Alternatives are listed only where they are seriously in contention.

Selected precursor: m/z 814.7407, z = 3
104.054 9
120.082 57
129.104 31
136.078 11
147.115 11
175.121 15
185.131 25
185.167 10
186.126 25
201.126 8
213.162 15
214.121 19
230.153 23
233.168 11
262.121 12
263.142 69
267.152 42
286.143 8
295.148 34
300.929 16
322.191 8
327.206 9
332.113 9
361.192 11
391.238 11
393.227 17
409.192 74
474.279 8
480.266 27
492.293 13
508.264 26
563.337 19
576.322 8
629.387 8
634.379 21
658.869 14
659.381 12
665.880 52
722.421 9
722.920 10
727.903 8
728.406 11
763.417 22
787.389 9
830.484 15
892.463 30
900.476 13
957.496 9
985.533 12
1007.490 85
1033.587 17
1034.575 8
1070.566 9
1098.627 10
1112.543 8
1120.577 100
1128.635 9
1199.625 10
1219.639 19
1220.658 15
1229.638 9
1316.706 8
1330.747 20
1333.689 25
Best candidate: DSEIDKVLGLEMGADDYVTKPF 90%
Modifications: none; Calculated monoisotopic mass: 2441.1672 Da; Bond coverage: 10 of 21; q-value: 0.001; From protein: Transcriptional regulatory protein WalR (KII88_08455, A0AB35G179); Residues: 82-103; Taxon: Leuconostoc gelidum; Observed mass: 2441.200 Da; Peptide ends: one end was not made by the enzyme
Fragment assignments: {"y2": 263.142, "y3": 391.238, "y4": 492.293, "y10": 1112.543, "y20++": 1120.577, "b3": 332.113, "b7": 787.389, "b8": 900.476, "b9": 957.496, "b11": 1199.625, "y4-H2O": 474.279, "int. TKP": 327.206, "imm. M": 104.054, "imm. F": 120.082, "imm. Y": 136.078}

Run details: The proteins were cleaved with trypsin. Instrument = Q Exactive HF-X; fragmentation = HCD.